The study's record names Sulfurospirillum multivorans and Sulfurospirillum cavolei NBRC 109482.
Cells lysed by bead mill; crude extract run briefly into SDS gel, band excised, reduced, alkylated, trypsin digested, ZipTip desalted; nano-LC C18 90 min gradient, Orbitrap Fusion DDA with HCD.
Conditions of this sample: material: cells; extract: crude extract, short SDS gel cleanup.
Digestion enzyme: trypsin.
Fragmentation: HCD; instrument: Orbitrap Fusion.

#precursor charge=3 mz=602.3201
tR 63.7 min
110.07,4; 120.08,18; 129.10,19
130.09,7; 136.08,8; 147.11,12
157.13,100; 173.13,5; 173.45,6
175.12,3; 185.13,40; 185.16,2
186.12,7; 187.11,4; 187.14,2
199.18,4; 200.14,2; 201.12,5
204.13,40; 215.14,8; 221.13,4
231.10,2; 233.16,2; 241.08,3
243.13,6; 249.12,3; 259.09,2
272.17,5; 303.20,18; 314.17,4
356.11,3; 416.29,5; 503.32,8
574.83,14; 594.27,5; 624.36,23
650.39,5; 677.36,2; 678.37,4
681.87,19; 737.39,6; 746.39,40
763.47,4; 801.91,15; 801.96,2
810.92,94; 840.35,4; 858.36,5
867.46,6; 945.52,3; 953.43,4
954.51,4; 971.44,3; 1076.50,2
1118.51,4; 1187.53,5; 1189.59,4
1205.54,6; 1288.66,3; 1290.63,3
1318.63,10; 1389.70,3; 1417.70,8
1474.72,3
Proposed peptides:
1. ALEEDVGRGDLFSLVGK, near certain, 99%
Precursor error: +1.0 ppm; Share of listed intensity explained: 80%; Bonds covered: 13 of 16; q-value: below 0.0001
Labelled peaks: 147.11 [y1]; 204.13 [y2]; 303.20 [y3]; 416.29 [y4]; 503.32 [y5]; 650.39 [y6]; 763.47 [y7]; 574.83 [y11 2+]; 624.36 [y12 2+]; 681.87 [y13 2+]; 746.39 [y14 2+]; 810.92 [y15 2+]; 867.46 [y16 2+]; 185.13 [b2]; 314.17 [b3]; 129.10 [y1-H2O]; 130.09 [y1-NH3]; 186.12 [y2-H2O]; 187.11 [y2-NH3]; 737.39 [y14-H2O 2+]; 801.91 [y15-H2O 2+]; 157.13 [a2]; 173.13 [internal-SL-CO]; 201.12 [internal-SL]; 215.14 [internal-LE-CO]; 231.10 [internal-EE-CO]; 241.08 [internal-EE-H2O]; 243.13 [internal-LE]; 259.09 [internal-EE]; 120.08 [immonium F]